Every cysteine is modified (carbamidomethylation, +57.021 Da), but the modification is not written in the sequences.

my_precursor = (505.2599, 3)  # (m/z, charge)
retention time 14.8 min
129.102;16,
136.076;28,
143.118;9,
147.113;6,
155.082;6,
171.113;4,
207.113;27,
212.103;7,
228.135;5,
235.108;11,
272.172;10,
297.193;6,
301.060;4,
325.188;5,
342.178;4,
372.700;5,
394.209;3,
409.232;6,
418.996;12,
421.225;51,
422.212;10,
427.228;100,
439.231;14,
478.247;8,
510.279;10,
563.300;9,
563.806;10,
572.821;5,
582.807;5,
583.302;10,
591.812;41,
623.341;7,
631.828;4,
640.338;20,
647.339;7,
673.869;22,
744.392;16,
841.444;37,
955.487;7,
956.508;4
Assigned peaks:
- y2, 272.172
- y3, 409.232
- y4, 510.279
- y5, 647.339
- y6, 744.392
- y6²⁺, 372.700
- y7, 841.444
- y7²⁺, 421.225
- y8, 955.487
- y8²⁺, 478.247
- y10²⁺, 563.300
- y11²⁺, 591.812
- y12²⁺, 640.338
- y12³⁺, 427.228
- b2, 235.108
- y11-H2O²⁺, 582.807
- y11-NH3²⁺, 583.302
- y12-NH3²⁺, 631.828
- a2, 207.113
- int(GL-CO), 143.118
- int(PG), 155.082
- int(GL), 171.113
- int(NP), 212.103
- int(LN), 228.135
- int(LNP), 325.188
- int(GGLN), 342.178
- int(PGGLN), 439.231
- immonium Y, 136.076
- y10²⁺ 13C, 563.806
ID: YAPGGLNPPHTHPR (prob. 0.99)
Elemental formula: C68H100N22O18
Calculated mass: 1512.7586 Da
Precursor mass error: -0.5 ppm
Bonds covered: 10 of 13
Measured neutral mass: 1512.758 Da
Termini: one end was not made by the enzyme
Order taken from the database: Y1-A2, G5-L6, P13-R14

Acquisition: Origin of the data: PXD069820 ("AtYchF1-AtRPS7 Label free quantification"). The material is from Arabidopsis thaliana. Sample details: material: whole seedlings; time: 11 days old. Peptides were generated by digestion with trypsin. MS/MS on Orbitrap Fusion Lumos, fragmentation by HCD.